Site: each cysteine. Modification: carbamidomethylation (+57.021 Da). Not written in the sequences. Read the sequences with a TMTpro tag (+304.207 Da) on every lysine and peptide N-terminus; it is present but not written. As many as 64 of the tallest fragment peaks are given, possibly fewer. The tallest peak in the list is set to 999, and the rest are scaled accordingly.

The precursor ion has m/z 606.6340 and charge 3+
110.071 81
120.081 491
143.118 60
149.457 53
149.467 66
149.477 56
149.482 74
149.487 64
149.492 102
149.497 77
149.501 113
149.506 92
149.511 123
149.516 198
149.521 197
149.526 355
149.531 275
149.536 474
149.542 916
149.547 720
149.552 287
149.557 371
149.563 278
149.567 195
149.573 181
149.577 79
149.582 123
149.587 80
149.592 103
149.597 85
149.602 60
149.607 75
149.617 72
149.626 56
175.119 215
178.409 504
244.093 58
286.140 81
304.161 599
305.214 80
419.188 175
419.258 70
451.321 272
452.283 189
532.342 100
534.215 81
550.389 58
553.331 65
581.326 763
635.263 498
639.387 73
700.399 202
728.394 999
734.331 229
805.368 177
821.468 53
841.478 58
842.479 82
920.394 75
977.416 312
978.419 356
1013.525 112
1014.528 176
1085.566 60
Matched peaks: y1 (175.119), y2 (304.161), y3 (419.188), y4 (534.215), y5 (635.263), y6 (734.331), y7 (805.368), y8 (920.394), y9 (977.416), b1 (452.283), b2 (581.326), b3 (728.394), b4 (841.478), b6 (1013.525), a2 (553.331), a3 (700.399), GDA internal (244.093), IGD internal (286.140), imm F (120.081), cleaved tag (305.214), y9+i (978.419)
Leading candidate: FEFIGDAVTDDER (confidence 0.99)
Modifications: only the fixed ones
Molecular formula: C74[13C]7H121N17[15N]2O28
Backbone bonds with an ion: 12 of 12
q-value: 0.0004
Protein: Rho GTPase-activating protein 10 (ARHGAP10, A1A4S6)
Measured neutral mass: 1816.880 Da
Order not shown by the fragments: none

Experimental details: Sample species: Homo sapiens. The proteins were cleaved with trypsin. Mass spectrometer: Orbitrap Fusion Lumos. Fragmentation method: HCD.